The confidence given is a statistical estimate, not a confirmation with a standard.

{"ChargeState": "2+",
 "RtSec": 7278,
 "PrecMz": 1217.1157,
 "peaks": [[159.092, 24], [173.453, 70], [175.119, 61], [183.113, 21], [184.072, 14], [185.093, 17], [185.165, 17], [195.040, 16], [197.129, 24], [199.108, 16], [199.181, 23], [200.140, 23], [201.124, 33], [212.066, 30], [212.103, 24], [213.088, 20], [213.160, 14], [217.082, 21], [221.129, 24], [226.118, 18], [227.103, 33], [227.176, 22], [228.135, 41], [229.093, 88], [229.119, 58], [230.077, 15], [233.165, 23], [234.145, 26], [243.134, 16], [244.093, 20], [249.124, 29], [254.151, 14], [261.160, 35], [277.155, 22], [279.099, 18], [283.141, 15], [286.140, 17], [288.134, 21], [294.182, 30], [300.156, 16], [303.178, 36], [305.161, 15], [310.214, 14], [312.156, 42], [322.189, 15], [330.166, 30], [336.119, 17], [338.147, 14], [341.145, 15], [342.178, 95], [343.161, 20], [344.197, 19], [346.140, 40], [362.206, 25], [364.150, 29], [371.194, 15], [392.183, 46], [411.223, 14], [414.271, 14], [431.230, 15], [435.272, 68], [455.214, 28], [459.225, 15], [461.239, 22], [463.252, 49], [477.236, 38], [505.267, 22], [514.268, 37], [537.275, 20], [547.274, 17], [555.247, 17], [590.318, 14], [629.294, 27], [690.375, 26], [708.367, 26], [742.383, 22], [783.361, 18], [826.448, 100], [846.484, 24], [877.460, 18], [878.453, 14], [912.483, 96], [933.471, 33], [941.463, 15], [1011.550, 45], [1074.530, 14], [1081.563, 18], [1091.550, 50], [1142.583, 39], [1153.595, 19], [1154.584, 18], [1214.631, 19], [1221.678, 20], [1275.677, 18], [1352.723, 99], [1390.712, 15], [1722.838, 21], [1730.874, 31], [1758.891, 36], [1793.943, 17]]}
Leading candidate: IDTFLNPELDALGTGWNITQSK
Confidence: high, 99%
PTMs: none; Elemental formula: C109H169N27O36; Monoisotopic mass: 2432.2224 Da; Matched intensity: 19%; Cleavages seen: 12 of 21; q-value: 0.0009; Taxon: Fusobacterium nucleatum
Annotated peaks: {"229.119": "b2+", "1091.550": "y10+", "463.252": "y4+", "312.156": "b3-H2O+", "477.236": "b4+", "201.124": "a2+", "933.471": "y8+", "330.166": "b3+", "234.145": "y2+", "690.375": "y6+", "362.206": "y3+", "159.092": "W immonium", "344.197": "y3-H2O+", "1275.677": "y12+", "1390.712": "y13+", "459.225": "b4-H2O+", "590.318": "b5+", "1074.530": "y10-NH3+"}

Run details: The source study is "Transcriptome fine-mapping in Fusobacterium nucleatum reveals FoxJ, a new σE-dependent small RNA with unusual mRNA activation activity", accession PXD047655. Sample source (organism): Fusobacterium nucleatum subsp. nucleatum ATCC 23726. Cleaved with trypsin. Measured on Orbitrap Fusion (HCD).